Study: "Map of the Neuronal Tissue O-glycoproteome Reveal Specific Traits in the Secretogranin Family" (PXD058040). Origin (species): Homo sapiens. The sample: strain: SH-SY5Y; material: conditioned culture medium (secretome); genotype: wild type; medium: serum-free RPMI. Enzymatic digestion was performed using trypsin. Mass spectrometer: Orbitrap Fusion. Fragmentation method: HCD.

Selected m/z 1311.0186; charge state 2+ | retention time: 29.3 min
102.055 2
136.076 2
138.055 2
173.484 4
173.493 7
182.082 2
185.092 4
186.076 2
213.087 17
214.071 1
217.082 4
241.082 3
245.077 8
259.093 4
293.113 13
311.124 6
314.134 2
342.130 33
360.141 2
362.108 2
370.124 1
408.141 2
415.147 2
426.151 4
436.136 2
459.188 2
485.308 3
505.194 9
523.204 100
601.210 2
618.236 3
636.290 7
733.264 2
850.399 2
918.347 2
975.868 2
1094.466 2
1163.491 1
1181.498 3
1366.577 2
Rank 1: DTSENADGQSDENKDDYTIPDEY
Posterior probability: 0.90
Theoretical neutral mass: 2620.0209 Da
Mass error: +0.7 ppm
Matched intensity: 82%
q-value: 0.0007
Protein match: Matrin-3 (MATR3, P43243)
Residues: 757-779
Neutral mass: 2620.023 Da
Peptide ends: one end was not made by the enzyme
Order not shown by the fragments: D1-T2, S3-A6, G8-Q9, S10-T18
Fragment matches: 523.204 = y(4); 342.130 = internal-PDE; 213.087 = internal-PD; 293.113 = y(2)-H2O; 505.194 = y(4)-H2O; 245.077 = internal-DE; 636.290 = y(5); 311.124 = y(2); 426.151 = y(3); 217.082 = b(2); 185.092 = internal-PD-CO; 618.236 = b(6); 733.264 = b(7); 601.210 = b(6)-NH3; 408.141 = y(3)-H2O; 918.347 = b(9); 102.055 = immonium E; 182.082 = y(1); 415.147 = b(4)-H2O; 136.076 = immonium Y